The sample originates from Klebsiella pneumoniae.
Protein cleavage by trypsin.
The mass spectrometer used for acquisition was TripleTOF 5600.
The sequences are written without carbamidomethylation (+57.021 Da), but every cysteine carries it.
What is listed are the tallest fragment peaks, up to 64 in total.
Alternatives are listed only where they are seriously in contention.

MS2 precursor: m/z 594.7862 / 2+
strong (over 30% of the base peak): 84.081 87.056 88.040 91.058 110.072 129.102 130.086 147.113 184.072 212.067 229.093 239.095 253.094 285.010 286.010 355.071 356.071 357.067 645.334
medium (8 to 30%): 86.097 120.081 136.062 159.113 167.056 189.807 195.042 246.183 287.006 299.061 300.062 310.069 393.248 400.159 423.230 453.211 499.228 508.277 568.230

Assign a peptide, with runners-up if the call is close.
NNDTVHDFVK
Confidence in the match: confident, 99%

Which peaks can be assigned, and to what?
147.113 = y1, 130.086 = y1-NH3, 84.081 = imm. K-NH3, 110.072 = imm. H, 87.056 = a1, 129.102 = y1-H2O, 212.067 = b2-NH3, 645.334 = y5, 229.093 = b2, 88.040 = imm. D, 499.228 = int. VHDF, 508.277 = y4, 393.248 = y3, 400.159 = int. HDF, 453.211 = int. DTVH, 246.183 = y2, 423.230 = y7++, 120.081 = imm. F

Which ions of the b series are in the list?
b2.

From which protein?
Cytosol non-specific dipeptidase (DM078_24590, A0AB73VWP7), residues 84 to 93 (not unique: other genes encoding it, 6).

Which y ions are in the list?
y1, y2, y3, y4, y5 and y7.